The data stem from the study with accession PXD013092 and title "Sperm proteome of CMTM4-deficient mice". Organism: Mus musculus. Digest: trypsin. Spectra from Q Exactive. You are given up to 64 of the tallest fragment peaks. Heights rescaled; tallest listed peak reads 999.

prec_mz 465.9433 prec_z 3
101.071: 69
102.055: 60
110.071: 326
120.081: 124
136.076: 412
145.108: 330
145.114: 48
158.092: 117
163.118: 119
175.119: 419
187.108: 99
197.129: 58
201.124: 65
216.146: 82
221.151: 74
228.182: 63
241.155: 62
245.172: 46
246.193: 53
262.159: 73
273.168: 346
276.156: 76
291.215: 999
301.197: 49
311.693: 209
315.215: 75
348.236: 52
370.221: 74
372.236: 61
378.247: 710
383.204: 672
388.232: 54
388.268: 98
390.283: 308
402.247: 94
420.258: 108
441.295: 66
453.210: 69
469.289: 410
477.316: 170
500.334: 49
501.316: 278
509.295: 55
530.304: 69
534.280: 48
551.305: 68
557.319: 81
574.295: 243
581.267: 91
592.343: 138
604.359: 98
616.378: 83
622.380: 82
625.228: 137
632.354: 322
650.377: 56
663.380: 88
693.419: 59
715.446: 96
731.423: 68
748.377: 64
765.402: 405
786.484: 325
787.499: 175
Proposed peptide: (itraq4)-RYSVDLQVK(itraq4)
How sure: 99%
Molecular formula: C57[13C]6H106N16[15N]2O17 | Mass error: -3.2 ppm | Protein: Membrane-spanning 4-domains, subfamily A, member 14 (Ms4a14, A0A087WSD2) | Position in protein: 851-859 | Protein's organism: Mus musculus | Measured neutral mass: 1394.808 Da | Order not fixed by the main ion series: R1-S3, L6-Q7
Fragment assignments: 101.071 [immonium Q], 136.076 [immonium Y], 145.108 [whole tag], 276.156 [b3++], 291.215 [y1+], 383.204 [b5++], 390.283 [y2+], 500.334 [y3-H2O+], 501.316 [y3-NH3+], 534.280 [b3-NH3+], 551.305 [b3+], 622.380 [a4+], 650.377 [b4+], 748.377 [b5-NH3+], 765.402 [b5+]